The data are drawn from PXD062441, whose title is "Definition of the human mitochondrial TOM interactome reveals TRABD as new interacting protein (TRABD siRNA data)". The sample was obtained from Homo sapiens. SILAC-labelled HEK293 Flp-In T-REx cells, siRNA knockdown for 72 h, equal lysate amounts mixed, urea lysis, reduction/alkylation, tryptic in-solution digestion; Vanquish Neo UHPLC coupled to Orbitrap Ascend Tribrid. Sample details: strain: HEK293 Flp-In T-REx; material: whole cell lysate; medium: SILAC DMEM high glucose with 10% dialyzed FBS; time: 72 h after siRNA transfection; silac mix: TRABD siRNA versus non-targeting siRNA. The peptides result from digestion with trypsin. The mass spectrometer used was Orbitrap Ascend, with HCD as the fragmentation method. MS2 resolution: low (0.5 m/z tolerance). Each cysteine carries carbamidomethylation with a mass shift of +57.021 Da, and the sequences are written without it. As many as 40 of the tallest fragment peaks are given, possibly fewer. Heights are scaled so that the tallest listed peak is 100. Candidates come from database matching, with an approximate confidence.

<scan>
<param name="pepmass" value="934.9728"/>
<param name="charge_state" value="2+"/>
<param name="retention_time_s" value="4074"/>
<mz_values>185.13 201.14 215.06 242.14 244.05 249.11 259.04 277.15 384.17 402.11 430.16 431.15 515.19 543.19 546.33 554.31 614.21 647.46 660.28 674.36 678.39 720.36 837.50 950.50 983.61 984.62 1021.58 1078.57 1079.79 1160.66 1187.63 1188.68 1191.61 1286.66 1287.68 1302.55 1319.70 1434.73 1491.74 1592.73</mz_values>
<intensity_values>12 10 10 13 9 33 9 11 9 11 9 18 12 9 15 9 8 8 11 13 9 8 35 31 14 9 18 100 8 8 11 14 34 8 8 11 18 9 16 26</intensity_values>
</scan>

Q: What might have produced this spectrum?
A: YITGDQLGALYQDFVR(+10) (99%)

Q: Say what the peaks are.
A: 185.13 is y1, 249.11 is a2, 259.04 is b2-H2O, 277.15 is b2, 431.15 is y3, 546.33 is y4, 660.28 is b6-H2O, 674.36 is y5, 678.39 is b6, 837.50 is y6, 950.50 is y7, 1021.58 is y8, 1078.57 is y9, 1191.61 is y10, 1319.70 is y11, 1434.73 is y12, 1491.74 is y13, 1592.73 is y14